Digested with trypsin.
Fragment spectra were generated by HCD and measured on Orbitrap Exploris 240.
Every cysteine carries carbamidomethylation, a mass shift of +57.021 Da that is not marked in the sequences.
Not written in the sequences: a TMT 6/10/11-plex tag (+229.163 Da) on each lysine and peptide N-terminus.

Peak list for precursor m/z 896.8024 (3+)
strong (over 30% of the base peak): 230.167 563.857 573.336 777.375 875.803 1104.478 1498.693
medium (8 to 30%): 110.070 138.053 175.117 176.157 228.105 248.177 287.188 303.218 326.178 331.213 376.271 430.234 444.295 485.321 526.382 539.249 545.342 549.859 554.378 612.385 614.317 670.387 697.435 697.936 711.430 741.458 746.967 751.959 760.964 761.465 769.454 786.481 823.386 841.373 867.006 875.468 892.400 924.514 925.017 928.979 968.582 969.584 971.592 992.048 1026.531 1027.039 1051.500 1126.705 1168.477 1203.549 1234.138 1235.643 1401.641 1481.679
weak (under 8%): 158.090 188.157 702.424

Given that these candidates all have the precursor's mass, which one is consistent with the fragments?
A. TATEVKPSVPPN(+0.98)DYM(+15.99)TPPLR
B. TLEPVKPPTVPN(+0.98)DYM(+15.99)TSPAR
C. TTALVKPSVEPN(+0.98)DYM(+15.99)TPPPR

Answer: B, TLEPVKPPTVPN(+0.98)DYM(+15.99)TSPAR. Matched b and y ions stand at 2 for A, 16 for B and 2 for C.

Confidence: 95%
What each peak is: 230.17 = tag ion | 563.86 = b6++ | 573.34 = b3 | 875.80 = precursor-CH4SO+++ 13C | 1498.69 = y14-CH4SO | 777.38 = y7-CH4SO | 1104.48 = y10-CH4SO | 331.21 = b1 | 444.30 = b2 | 711.43 = b9++ | 892.40 = y8-CH4SO | 554.38 = int(PVK) | 875.47 = precursor-CH4SO+++ | 769.45 = b5 | 1401.64 = y13-CH4SO | 175.12 = y1 | 430.23 = y4 | 925.02 = b13++ 13C | 1126.71 = b6 | 545.34 = a3 | 761.47 = b10++ 13C | 326.18 = y3-NH3 | 741.46 = a5 | 1203.55 = y11-CH4SO | 670.39 = b4 | 1168.48 = y10 | 760.96 = b10++ | 303.22 = a1 | 841.37 = y7 | 751.96 = b10-H2O++ | 924.51 = b13++ | 612.39 = b7++ | 867.01 = b12++ | 614.32 = y6-CH4SO | 158.09 = y1-NH3 | 702.42 = b9-H2O++